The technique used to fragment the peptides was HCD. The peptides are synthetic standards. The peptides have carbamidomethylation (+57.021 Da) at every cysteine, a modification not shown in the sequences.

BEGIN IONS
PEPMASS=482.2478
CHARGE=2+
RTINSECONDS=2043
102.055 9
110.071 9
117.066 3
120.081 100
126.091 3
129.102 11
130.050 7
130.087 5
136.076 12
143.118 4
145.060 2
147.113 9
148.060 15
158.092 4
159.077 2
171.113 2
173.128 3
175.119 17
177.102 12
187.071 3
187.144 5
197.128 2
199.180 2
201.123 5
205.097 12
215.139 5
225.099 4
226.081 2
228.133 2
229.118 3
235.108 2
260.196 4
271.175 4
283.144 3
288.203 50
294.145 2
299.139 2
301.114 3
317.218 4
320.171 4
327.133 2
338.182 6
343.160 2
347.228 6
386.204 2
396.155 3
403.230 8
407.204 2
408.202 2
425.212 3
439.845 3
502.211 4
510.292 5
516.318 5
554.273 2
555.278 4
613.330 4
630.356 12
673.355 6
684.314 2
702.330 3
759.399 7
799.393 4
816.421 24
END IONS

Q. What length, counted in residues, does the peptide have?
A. Its length is 8 residues.

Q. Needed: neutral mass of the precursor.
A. 962.481 Da [(m/z − 1.00728) × 2].

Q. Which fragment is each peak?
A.
- y1 +R, 175.119
- y2 +L, 288.203
- y3 +D, 403.230
- y4 +L, 516.318
- y5 +N, 630.356
- y6 +E, 759.399
- y7 +G, 816.421
- b2 +FG, 205.097
- y1-NH3, 158.092
- y2-NH3, 271.175
- y3-NH3, 386.204
- y5-NH3, 613.330
- y7-NH3, 799.393
- a2, 177.102
- GE-CO internal, 159.077
- GE internal, 187.071
- LD-CO internal, 201.123
- NL internal, 228.133
- LD internal, 229.118
- GEN internal, 301.114
- NLD internal, 343.160
- imm(E), 102.055
- imm(F), 120.081

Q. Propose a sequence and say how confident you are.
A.
1) FGENLDLR [confident]

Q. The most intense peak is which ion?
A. m/z 120.081 is due to imm(F), that is, the immonium ion of phenylalanine.